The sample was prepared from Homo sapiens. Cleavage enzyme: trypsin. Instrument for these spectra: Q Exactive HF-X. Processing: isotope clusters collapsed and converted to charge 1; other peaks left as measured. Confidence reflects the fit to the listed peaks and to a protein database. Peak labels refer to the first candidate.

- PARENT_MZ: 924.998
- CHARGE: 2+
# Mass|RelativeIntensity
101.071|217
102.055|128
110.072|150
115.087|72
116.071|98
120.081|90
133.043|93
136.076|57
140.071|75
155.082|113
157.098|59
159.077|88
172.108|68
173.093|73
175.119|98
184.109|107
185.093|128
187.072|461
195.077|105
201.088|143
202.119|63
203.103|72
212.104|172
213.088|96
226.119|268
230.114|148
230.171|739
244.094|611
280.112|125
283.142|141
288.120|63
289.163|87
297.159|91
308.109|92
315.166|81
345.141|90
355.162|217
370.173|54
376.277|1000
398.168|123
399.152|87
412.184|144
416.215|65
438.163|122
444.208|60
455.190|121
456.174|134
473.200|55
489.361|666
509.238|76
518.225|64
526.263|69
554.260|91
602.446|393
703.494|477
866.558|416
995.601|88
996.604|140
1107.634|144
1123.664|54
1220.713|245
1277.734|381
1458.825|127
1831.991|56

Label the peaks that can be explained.
* 101.071 = a1
* 102.055 = imm E
* 136.076 = imm Y
* 155.082 = int. GP
* 157.098 = int. GV
* 159.077 = int. TG
* 187.072 = int. GE
* 202.119 = a2
* 212.104 = b2-H2O
* 213.088 = b2-NH3
* 226.119 = int. PQ
* 230.114 = b2
* 230.171 = whole tag
* 244.094 = int. GEG
* 283.142 = int. GPQ
* 288.120 = int. TGE
* 345.141 = int. TGEG
* 355.162 = int. PQE
* 376.277 = y1
* 398.168 = b4-H2O
* 399.152 = b4-NH3
* 412.184 = int. GPQE
* 455.190 = b5-H2O
* 456.174 = b5-NH3
* 473.200 = b5
* 489.361 = y2
* 518.225 = int. PQEY
* 554.260 = b6-H2O
* 602.446 = y3
* 703.494 = y4
* 866.558 = y5
* 995.601 = y6
* 1123.664 = y7
* 1220.713 = y8
* 1277.734 = y9

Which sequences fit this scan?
{"QTGEGVGPQEYTLLK[TMT6plex]": "almost certain, 99%"}

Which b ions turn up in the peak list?
b2 and b5.

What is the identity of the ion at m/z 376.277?
The peak at m/z 376.277 is assigned to y1, which represents the last residue (K), charge 1+.

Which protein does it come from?
Leucine--tRNA ligase, cytoplasmic (LARS1, Q9P2J5), residues 254 to 268.